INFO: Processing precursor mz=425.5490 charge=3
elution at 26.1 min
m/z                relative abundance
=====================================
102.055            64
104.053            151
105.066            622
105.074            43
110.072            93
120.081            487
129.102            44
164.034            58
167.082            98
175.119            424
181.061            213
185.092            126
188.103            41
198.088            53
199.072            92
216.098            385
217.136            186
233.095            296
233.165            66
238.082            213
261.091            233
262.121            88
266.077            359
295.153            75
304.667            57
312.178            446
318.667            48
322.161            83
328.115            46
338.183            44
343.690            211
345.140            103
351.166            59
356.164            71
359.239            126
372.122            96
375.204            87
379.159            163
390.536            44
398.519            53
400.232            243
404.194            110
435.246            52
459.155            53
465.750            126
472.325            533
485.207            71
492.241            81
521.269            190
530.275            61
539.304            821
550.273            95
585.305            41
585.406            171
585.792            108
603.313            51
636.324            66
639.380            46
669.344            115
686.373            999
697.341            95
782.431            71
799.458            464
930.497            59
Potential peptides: {"SQEMLFNIHR": "very strong, 99%"}
Mods: none
Formula: C55H87N17O16S
Mass error: +1.1 ppm
Explained intensity: 61%
Cleavages seen: 7 of 9
Protein: Beta-lactamase domain protein (Amuc_1883, B2UN86)
Location: 248-257
Organism: Akkermansia muciniphila
Precursor neutral mass: 1273.625 Da
Annotated peaks:
102.055,imm. E
104.053,imm. M
110.072,imm. H
120.081,imm. F
175.119,y1
188.103,a2
198.088,b2-18
199.072,b2-17
216.098,b2
233.095,internal EM-28
261.091,internal EM
262.121,internal FN
295.153,y2-17
312.178,y2
328.115,b3-17
343.690,y5^2
345.140,b3
375.204,internal LFN
400.232,y6^2
459.155,b4-17
465.750,y7^2
521.269,y8-18^2
530.275,y8^2
539.304,y4
585.792,y9-17^2
669.344,y5-17
686.373,y5
782.431,y6-17
799.458,y6
930.497,y7

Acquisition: Species sampled: Akkermansia muciniphila ATCC BAA-835. Experimental condition: strain: MucT (ATCC BAA-835); material: cells; medium: basal medium; treatment: vehicle control; time: 12 h. Peptides were generated by digestion with trypsin. Note that the data were acquired on Orbitrap Exploris 480 with HCD fragmentation.